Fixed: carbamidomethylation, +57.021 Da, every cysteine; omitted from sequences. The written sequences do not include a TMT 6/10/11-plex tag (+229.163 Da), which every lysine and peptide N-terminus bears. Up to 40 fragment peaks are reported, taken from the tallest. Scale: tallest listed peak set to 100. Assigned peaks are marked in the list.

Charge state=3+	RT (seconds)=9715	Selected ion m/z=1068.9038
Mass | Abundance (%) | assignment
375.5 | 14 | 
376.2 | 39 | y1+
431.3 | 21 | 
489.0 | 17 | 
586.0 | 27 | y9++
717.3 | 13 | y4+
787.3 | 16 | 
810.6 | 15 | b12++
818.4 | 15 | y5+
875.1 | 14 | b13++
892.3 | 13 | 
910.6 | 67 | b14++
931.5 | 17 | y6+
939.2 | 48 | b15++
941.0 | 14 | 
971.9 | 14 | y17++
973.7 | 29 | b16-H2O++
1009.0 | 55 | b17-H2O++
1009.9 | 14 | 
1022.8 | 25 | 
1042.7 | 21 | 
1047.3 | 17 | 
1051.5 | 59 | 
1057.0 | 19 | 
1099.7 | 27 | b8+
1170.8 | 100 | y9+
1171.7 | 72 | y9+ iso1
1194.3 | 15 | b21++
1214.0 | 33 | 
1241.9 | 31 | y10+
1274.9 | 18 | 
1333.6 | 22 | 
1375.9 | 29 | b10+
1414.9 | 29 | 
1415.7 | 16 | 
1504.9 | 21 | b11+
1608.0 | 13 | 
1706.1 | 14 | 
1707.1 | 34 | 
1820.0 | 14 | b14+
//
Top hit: GIEALEQEYLEN[Deamidated]EAGSAPAALTEVIK
Estimated probability: 80%
Neutral mass: 3203.690 Da

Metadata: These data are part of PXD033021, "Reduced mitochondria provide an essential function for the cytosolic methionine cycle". This sample is of Paratrimastix pyriformis origin. Experimental condition: material: cells; tmt channels: differential centrifugation subcellular fractions (LOPIT). Enzyme used for proteolysis: trypsin. Mass spectrometer: Orbitrap Fusion. Fragmentation method: CID. Fragment tolerance: 0.5 m/z.